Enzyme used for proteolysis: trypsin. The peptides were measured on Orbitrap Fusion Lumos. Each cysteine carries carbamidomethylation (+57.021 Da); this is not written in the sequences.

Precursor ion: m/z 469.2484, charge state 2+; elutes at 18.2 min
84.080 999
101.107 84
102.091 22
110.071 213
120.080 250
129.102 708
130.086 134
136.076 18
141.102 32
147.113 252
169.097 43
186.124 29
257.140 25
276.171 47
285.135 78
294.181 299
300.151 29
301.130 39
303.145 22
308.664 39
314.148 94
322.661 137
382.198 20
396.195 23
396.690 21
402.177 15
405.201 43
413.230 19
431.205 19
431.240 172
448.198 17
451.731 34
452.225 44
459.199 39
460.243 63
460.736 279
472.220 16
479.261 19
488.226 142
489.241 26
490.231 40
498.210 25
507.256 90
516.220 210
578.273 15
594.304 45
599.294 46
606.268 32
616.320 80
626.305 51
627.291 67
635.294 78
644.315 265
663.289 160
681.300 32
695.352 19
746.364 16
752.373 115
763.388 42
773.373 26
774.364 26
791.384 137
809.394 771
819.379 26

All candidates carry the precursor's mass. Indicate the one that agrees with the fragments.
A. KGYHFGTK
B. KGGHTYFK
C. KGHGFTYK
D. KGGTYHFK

Answer: D (KGGTYHFK).

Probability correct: 99%
Assignments:
ion	m/z
imm K-NH3	84.080
a1	101.107
imm H	110.071
imm F	120.080
y1-H2O	129.102
y1-NH3	130.086
imm Y	136.076
y1	147.113
b2-NH3	169.097
b2	186.124
int. HF-CO	257.140
y2-H2O	276.171
int. HF	285.135
y2	294.181
int. YH	301.130
b6-NH3++	314.148
b6++	322.661
b7++	396.195
y7-NH3++	396.690
int. TYH	402.177
y7++	405.201
y3-H2O	413.230
y3	431.240
int. YHF	448.198
int. GTYH	459.199
prec-H2O++	460.243
prec-NH3++	460.736
a5	479.261
b5-H2O	489.241
b5-NH3	490.231
b5	507.256
y4	594.304
a6	616.320
b6-H2O	626.305
b6-NH3	627.291
b6	644.315
y5	695.352
y6	752.373
a7	763.388
b7-H2O	773.373
b7-NH3	774.364
b7	791.384
y7	809.394